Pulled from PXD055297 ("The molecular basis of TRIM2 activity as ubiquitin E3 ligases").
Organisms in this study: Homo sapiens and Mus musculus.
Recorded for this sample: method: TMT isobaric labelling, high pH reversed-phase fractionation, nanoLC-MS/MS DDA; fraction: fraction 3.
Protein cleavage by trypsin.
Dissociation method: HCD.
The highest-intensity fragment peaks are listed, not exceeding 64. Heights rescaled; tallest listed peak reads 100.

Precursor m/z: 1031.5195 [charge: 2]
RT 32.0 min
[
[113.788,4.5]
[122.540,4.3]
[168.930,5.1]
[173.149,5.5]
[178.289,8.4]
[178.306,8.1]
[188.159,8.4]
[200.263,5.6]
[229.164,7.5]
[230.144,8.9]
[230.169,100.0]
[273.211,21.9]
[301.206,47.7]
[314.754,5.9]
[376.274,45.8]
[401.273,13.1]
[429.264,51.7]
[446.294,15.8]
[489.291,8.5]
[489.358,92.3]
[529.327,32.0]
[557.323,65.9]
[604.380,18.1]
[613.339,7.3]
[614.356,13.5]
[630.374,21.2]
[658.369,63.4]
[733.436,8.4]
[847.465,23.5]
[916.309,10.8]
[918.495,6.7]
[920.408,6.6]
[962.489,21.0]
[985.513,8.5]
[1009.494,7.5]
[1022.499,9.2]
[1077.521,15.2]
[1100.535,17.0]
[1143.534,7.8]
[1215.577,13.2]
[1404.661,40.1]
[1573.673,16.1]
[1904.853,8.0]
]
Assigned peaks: 376.274 y1; 489.358 y2; 604.380 y3; 847.465 y5; 962.489 y6; 1077.521 y7; 1404.661 y10; 301.206 b1; 429.264 b2; 557.323 b3; 658.369 b4; 985.513 b7; 1100.535 b8; 1573.673 b12; 273.211 a1; 401.273 a2; 529.327 a3; 630.374 a4; 230.169 tag ion
Suggested sequence: [TMT6plex]-AQQTPTEDDNEDLK[TMT6plex]
Confidence: very high, 99%
Calculated mass: 2061.0268 Da
Error: -1.1 ppm
Bond coverage: 10 of 13
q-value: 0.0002
Protein's organism: Mus musculus
Residues the ladder does not order: P5-E7, N10-E11